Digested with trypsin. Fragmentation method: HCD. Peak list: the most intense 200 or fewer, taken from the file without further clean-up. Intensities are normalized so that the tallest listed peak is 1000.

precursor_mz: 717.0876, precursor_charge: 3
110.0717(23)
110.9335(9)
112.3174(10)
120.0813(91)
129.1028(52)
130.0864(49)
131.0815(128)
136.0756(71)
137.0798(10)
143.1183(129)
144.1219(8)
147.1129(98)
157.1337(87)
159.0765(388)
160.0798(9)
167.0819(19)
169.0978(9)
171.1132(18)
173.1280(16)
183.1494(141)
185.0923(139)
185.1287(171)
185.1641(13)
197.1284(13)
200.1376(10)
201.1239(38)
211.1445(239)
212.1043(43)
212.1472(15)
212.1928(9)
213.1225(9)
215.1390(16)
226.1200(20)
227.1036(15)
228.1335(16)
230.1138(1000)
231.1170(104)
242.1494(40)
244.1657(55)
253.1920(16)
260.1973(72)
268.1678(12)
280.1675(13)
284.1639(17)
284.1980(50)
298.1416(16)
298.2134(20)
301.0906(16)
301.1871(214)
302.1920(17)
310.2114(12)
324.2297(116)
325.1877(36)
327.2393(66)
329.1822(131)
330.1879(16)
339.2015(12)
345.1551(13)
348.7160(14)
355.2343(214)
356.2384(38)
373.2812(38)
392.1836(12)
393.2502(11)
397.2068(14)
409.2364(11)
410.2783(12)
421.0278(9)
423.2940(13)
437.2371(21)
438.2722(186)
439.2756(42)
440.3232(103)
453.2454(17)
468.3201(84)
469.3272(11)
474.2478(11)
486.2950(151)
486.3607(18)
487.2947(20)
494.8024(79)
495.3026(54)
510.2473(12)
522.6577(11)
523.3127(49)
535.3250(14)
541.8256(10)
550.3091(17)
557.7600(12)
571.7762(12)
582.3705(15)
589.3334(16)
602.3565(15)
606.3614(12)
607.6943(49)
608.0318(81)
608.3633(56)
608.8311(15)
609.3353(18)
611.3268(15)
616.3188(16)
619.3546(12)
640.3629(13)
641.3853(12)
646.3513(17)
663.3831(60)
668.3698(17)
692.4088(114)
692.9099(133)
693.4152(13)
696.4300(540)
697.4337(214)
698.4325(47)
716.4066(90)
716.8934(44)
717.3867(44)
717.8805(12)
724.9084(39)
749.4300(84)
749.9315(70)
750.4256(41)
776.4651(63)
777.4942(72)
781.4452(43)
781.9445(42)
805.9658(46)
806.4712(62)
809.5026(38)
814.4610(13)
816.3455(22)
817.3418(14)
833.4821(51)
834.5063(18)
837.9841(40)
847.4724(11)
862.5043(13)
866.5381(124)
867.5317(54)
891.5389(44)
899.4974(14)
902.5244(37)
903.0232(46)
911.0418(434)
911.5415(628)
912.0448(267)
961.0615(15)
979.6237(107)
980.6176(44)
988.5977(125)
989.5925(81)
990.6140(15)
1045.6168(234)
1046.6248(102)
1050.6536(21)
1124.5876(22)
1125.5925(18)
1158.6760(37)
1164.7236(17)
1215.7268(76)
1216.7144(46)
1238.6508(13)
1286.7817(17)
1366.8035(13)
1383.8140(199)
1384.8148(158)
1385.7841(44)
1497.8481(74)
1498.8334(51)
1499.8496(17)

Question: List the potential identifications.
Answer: SAAVPLINPAGLGPGGPGHLLLK [0.99]

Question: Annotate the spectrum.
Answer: y1+ (147.1129); y2+ (260.1973); y3+ (373.2812); y4+ (486.3607); y7+ (777.4942); y9+ (891.5389); y10+ (988.5977); y10++ (494.8024); y11+ (1045.6168); y11++ (523.3127); y13+ (1215.7268); y15+ (1383.8140); y15++ (692.4088); y16+ (1497.8481); y16++ (749.4300); y17++ (805.9658); y19++ (911.0418); b2+ (159.0765); b3+ (230.1138); b4+ (329.1822); y1-H2O+ (129.1028); y1-NH3+ (130.0864); y19-NH3++ (902.5244); b3-H2O+ (212.1043); a2+ (131.0815); a4+ (301.1871); int AV-CO (143.1183); int PA (169.0978); int AV (171.1132); int PL-CO (183.1494); int VP (197.1284); int IN-CO (200.1376); int PL (211.1445); int PAG (226.1200); int IN (228.1335); int AAV (242.1494); int AVP (268.1678); int VPL (310.2114); int PLI (324.2297); int INP (325.1877); int AAVP (339.2015); int VPLI (423.2940); int PLIN (438.2722); int PLINP (535.3250); int PLINPA (606.3614); immonium H (110.0717); int AV-CO iso1 (144.1219); b2+ iso1 (160.0798); int PL iso1 (212.1472); b3+ iso1 (231.1170); a4+ iso1 (302.1920); b4+ iso1 (330.1879); int PLIN iso1 (439.2756); y10++ iso1 (495.3026); y15++ iso1 (692.9099); y15++ iso2 (693.4152); y16++ iso1 (749.9315); y17++ iso1 (806.4712); y19-NH3++ iso1 (903.0232); y19++ iso1 (911.5415); y19++ iso2 (912.0448); y10+ iso1 (989.5925); y11+ iso1 (1046.6248); y15+ iso1 (1384.8148)

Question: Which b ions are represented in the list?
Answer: b2, b3 and b4.